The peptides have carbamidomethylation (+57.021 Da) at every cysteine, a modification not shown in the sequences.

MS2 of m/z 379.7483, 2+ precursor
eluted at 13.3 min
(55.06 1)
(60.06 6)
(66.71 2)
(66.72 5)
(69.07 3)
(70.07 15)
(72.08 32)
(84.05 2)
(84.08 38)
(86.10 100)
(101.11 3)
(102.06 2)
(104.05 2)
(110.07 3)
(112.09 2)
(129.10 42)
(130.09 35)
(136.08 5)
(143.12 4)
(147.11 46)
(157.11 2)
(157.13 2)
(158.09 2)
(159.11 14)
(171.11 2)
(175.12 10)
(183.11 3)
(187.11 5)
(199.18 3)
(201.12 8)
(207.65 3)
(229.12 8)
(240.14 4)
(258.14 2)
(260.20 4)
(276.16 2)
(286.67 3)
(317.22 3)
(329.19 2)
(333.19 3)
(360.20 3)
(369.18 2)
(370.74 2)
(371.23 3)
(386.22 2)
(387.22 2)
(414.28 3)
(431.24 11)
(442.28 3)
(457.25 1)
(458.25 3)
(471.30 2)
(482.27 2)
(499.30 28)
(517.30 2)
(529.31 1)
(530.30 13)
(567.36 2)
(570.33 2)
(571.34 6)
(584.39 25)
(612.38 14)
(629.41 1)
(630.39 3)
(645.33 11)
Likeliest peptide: RATIGLK - fairly confident, 95%
Chemical formula: C33H63N11O9; Monoisotopic mass: 757.4810 Da; Matched intensity: 63%; Bond coverage: 4 of 6; Order not fixed by the main ion series: R1-T3
Peaks accounted for: 147.11 (y1 +K); 260.20 (y2 +L); 317.22 (y3 +G); 329.19 (b3 +RAT); 442.28 (b4 +I); 499.30 (b5 +G); 612.38 (b6 +L); 129.10 (y1-H2O); 130.09 (y1-NH3); 482.27 (b5-NH3); 414.28 (a4); 471.30 (a5); 584.39 (a6); 370.74 (precursor-H2O²⁺); 371.23 (precursor-NH3²⁺); 143.12 (internal IG-CO); 171.11 (internal IG); 84.08 (immonium K-NH3); 86.10 (immonium L/I); 101.11 (immonium K); 112.09 (immonium R-NH3)

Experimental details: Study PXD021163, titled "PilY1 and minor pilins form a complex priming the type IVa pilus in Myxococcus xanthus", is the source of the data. Sample organism: Myxococcus xanthus DK 1622. The protease here was trypsin. Acquisition instrument: Q Exactive.